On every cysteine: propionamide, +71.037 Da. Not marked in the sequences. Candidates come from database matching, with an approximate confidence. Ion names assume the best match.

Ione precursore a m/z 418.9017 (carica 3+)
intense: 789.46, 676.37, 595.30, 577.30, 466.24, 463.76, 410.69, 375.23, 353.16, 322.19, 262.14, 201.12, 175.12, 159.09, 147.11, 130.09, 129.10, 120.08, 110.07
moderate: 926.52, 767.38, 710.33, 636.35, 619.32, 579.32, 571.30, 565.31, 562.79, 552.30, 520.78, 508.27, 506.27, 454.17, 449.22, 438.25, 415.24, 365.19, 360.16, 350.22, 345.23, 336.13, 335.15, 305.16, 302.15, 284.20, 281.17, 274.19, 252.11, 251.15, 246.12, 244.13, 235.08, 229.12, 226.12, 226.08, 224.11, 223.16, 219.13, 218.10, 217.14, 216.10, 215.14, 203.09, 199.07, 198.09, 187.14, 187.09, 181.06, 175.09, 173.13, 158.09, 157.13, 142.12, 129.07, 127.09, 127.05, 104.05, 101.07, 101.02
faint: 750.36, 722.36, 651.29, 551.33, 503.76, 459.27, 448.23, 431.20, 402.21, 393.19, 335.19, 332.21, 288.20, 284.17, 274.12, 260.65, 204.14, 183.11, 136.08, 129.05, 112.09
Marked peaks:
imm. M 104.05
imm. H 110.07
y1-H2O 129.10
y1-NH3 130.09
y1 147.11
a2 187.14
b2 215.14
y2-H2O 244.13
y2 262.14
internal LVA 284.20
internal VAM 302.15
internal TNH-H2O 335.15
internal HLV 350.22
internal TNH 353.16
internal MID 360.16
internal NHL 365.19
y3 375.23
internal LVAM 415.24
internal AMID 431.20
a4 438.25
b4-H2O 448.23
b4-NH3 449.22
y8^2+ 463.76
b4 466.24
y4 506.27
y9^2+ 520.78
a5 551.33
y10-NH3^2+ 562.79
y10^2+ 571.30
y5 577.30
b5 579.32
y6 676.37
y7 789.46
y8 926.52
Rank 1: ITNHLVAMIDK (confident)
PTMs: none
Monoisotopic mass: 1253.6802 Da
Intensity explained: 51%
Neutral mass: 1253.683 Da
Stretches of unproven order: none

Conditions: Digestion: trypsin. Recorded on Q Exactive.